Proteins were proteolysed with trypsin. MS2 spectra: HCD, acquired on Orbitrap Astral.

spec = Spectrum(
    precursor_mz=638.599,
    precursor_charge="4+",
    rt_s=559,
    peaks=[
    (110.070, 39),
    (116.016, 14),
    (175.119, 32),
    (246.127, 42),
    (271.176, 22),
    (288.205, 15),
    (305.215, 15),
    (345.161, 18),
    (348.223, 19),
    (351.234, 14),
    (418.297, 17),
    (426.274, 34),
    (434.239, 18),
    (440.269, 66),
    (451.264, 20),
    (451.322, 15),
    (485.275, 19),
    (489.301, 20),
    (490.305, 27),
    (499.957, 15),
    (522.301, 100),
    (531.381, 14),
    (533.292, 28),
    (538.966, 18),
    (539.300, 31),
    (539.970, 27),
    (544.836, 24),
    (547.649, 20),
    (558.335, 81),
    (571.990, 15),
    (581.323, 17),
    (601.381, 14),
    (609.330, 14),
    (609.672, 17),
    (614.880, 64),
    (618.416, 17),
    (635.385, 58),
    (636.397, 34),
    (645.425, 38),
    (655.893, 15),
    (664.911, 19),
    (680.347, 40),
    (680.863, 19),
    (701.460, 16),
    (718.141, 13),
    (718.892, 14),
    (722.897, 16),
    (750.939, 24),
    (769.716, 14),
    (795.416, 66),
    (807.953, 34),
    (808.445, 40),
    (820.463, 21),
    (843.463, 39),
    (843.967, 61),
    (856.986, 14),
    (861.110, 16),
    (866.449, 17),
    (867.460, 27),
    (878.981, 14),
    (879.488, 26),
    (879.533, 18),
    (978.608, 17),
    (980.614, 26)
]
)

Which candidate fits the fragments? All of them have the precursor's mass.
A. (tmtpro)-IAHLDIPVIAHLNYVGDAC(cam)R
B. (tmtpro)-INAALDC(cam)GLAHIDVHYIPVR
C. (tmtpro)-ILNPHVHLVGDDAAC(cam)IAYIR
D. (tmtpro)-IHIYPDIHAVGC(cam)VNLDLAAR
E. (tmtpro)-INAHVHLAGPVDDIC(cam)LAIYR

C, that is, (tmtpro)-ILNPHVHLVGDDAAC(cam)IAYIR.

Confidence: 0.99
Interpreted peaks: imm. H 110.07; y1+ 175.12; y2-NH3+ 271.18; y2+ 288.21; intact tag 305.22; b1+ 418.30; y3-NH3+ 434.24; b5++ 440.27; y3+ 451.26; y4+ 522.30; b2+ 531.38; b12+++ 538.97; b12+++ M+1 539.30; b7++ 558.34; b8++ 614.88; y5+ 635.39; b3+ 645.43; b9-NH3++ 655.89; y6+ 795.42; b12++ 807.95; b13++ 843.46; b13++ M+1 843.97; y7+ 866.45; b14++ 878.98; b14++ M+1 879.49; b5+ 879.53; b6+ 978.61